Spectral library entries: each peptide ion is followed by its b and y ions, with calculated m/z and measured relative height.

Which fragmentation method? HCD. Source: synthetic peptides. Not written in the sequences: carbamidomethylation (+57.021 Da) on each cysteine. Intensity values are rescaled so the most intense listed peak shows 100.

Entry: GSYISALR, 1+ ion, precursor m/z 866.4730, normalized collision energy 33
175.119, int 100 = y1 | 288.203, int 13 = y2 | 308.124, int 46 = b3 | 359.240, int 12 = y3 |
421.208, int 20 = b4 | 446.272, int 14 = y4 | 508.240, int 18 = b5 | 559.356, int 11 = y5 |
579.277, int 21 = b6

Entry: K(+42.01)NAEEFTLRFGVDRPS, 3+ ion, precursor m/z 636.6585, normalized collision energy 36
203.103, int 15 = y2 | 285.156, int 22 = b2 | 356.193, int 10 = b3 | 359.204, int 28 = y3 |
467.249, int 3 = y8++ | 474.231, int 2 = y4 | 523.791, int 5 = y9++ | 573.299, int 1 = y5 |
574.315, int 9 = y10++ | 630.321, int 9 = y6 | 647.849, int 30 = y11++ | 712.370, int 40 = y12++ |
776.891, int 42 = y13++ | 777.389, int 31 = y7 | 812.410, int 100 = y14++ | 869.431, int 74 = y15++ |
1131.579, int 3 = b9

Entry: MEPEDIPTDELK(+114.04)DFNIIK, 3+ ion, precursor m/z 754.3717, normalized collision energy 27
147.113, int 12 = y1 | 260.197, int 13 = y2 | 261.090, int 52 = b2 | 373.281, int 4 = y3 |
487.324, int 5 = y4 | 496.282, int 16 = y7++ | 552.824, int 9 = y8++ | 617.346, int 4 = y9++ |
634.392, int 11 = y5 | 674.859, int 4 = y10++ | 715.297, int 4 = b6 | 725.383, int 3 = y11++ |
749.419, int 25 = y6 | 773.909, int 67 = y12++ | 830.451, int 12 = y13++ | 887.965, int 12 = y14++ |
952.486, int 5 = y15++ | 991.557, int 25 = y7 | 1001.012, int 100 = y16++ | 1065.534, int 3 = y17++ |
1104.641, int 7 = y8 | 1233.684, int 4 = y9 | 1348.711, int 3 = y10 | 1449.758, int 3 = y11 |
1546.811, int 28 = y12

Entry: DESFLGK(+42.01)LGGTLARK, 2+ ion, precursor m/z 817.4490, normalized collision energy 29
147.113, int 3 = y1 | 245.077, int 14 = b2 | 303.214, int 6 = y2 | 332.109, int 22 = b3 |
374.251, int 7 = y3 | 479.177, int 15 = b4 | 487.335, int 6 = y4 | 493.311, int 2 = y9++ |
521.822, int 16 = y10++ | 578.364, int 23 = y11++ | 588.383, int 3 = y5 | 592.261, int 11 = b5 |
645.404, int 15 = y6 | 649.283, int 4 = b6 | 651.898, int 21 = y12++ | 695.414, int 37 = y13++ |
702.426, int 71 = y7 | 744.396, int 1 = b14++ | 759.936, int 25 = y14++ | 815.510, int 61 = y8 |
819.388, int 14 = b7 | 932.472, int 6 = b8 | 985.615, int 18 = y9 | 1042.637, int 100 = y10 |
1155.721, int 32 = y11 | 1302.789, int 6 = y12 | 1389.821, int 4 = y13 | 1487.785, int 1 = b14

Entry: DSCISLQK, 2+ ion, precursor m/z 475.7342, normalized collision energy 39
147.113, int 39 = y1 | 203.066, int 24 = b2 | 275.171, int 55 = y2 | 363.097, int 16 = b3 |
374.705, int 2 = y6++ | 388.255, int 30 = y3 | 475.287, int 100 = y4 | 588.372, int 40 = y5 |
748.402, int 12 = y6

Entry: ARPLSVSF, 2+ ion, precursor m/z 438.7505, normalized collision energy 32
166.086, int 100 = y1 | 228.146, int 16 = b2 | 253.118, int 54 = y2 | 438.282, int 12 = b4 |
525.314, int 43 = b5 | 624.383, int 51 = b6 | 711.415, int 27 = b7

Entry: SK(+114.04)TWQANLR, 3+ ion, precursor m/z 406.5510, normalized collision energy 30
175.119, int 22 = y1 | 288.203, int 11 = y2 | 309.156, int 7 = b4++ | 330.177, int 17 = b2 |
373.185, int 1 = b5++ | 402.246, int 42 = y3 | 431.225, int 21 = b3 | 473.283, int 100 = y4 |
601.342, int 37 = y5 | 617.304, int 7 = b4 | 745.363, int 2 = b5 | 787.421, int 5 = y6 |
888.469, int 3 = y7